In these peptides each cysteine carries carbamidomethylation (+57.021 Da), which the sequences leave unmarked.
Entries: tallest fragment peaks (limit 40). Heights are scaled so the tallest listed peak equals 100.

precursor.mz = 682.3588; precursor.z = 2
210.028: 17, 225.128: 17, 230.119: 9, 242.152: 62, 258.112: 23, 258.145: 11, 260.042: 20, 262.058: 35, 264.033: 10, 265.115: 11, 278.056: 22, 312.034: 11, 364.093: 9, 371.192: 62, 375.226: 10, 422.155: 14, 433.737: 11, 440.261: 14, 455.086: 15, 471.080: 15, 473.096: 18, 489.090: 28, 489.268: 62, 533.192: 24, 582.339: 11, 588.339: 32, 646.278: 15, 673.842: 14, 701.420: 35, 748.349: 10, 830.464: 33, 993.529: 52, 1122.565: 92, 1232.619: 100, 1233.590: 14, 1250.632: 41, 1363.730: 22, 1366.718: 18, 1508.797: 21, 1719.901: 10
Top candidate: IQEYELVNVEK
Reliability: 99%
Elemental formula: C61H98N14O21; Calculated mass: 1362.7031 Da; Bonds covered: 8 of 10; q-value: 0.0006
Assignments: 225.128 b(2)-NH3, 242.152 b(2), 258.145 y(2)-H2O, 371.192 b(3), 375.226 y(3), 422.155 int EYE, 489.268 y(4), 588.339 y(5), 646.278 b(5)-NH3, 673.842 prec-NH3²⁺, 701.420 y(6), 830.464 y(7), 993.529 y(8), 1122.565 y(9), 1232.619 y(10)-H2O, 1233.590 y(10)-NH3, 1250.632 y(10)

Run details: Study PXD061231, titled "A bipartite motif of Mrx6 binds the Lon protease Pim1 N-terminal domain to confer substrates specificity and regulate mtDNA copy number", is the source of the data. The analysed material came from Saccharomyces cerevisiae. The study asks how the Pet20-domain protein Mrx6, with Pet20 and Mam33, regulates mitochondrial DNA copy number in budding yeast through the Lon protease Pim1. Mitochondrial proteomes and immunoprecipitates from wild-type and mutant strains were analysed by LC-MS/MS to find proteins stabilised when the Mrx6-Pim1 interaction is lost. The sample: material: mitochondria. The peptides result from digestion with trypsin. For these measurements the instrument was impact II. These are deconvoluted peaks, so an ion of higher charge, the precursor included, can appear at its 1+ m/z.